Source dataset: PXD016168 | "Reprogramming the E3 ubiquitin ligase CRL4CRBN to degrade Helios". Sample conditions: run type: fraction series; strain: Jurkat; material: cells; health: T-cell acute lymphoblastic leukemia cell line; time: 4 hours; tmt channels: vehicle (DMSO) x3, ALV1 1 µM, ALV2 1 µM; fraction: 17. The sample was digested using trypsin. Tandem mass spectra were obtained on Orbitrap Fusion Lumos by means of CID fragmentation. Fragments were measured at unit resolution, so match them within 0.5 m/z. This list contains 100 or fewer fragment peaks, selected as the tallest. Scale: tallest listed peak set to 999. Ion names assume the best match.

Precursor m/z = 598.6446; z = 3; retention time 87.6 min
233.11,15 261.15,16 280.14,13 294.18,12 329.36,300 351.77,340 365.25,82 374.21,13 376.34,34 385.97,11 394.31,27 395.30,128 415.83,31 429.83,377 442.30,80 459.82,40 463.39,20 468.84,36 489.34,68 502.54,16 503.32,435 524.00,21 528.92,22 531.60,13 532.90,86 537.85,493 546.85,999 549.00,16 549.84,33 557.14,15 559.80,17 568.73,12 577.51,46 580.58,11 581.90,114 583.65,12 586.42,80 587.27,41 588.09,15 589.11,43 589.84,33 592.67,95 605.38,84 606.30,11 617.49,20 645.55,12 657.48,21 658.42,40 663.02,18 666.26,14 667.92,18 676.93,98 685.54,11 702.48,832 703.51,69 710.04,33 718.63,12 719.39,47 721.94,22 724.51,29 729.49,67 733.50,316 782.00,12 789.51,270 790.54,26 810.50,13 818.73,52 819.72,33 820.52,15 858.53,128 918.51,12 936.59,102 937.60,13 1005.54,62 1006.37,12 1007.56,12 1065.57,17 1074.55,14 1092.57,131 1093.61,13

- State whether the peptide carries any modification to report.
  Yes, the peptide has a TMT 6/10/11-plex tag on the N-terminus.

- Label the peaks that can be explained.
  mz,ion
546.85,b(8)^2
702.48,y(6)
537.85,b(8)-18^2
503.32,b(7)^2
429.83,b(6)^2
351.77,y(6)^2
733.50,b(11)^2
329.36,y(3)
789.51,y(7)
1092.57,b(8)
395.30,y(7)^2
858.53,b(6)
936.59,y(8)
676.93,b(10)^2 or y(12)-18^2
592.67,precursor-18^3
605.38,y(5)
365.25,b(5)^2
442.30,y(4)
586.42,b(9)-18^2
703.51,y(6) 13C
729.49,b(5)
1005.54,b(7)
459.82,y(8)-18^2
658.42,b(4)
468.84,y(8)^2
724.51,b(11)-18^2
790.54,y(7) 13C
937.60,y(8) 13C
1093.61,b(8) 13C
1006.37,b(7) 13C
606.30,y(5) 13C

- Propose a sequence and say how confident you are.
  [+229.1629]-HGYAAEFSPYLPGR (very high)